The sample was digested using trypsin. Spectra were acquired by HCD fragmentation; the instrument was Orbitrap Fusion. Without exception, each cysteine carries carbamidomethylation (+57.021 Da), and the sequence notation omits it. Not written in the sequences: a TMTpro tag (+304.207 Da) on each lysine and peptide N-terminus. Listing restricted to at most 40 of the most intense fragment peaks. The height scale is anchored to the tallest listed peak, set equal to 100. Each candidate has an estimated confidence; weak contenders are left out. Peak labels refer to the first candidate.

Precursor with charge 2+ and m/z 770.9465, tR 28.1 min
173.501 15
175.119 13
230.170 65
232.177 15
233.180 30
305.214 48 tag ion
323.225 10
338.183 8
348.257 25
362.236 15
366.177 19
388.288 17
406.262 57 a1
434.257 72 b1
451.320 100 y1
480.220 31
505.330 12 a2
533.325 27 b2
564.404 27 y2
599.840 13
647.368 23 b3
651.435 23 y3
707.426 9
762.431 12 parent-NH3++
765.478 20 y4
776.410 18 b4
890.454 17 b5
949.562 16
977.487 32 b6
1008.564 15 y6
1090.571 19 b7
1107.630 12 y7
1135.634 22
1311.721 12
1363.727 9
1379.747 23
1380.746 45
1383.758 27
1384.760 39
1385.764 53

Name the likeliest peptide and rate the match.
{"EVNENSLK": "firm"}

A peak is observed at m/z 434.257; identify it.
For m/z 434.257, the assignment is b1: the first residue (E), charge 1+.

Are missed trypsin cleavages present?
None.

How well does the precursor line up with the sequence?
From the calculated m/z, 770.9450, an error of +2.0 ppm follows.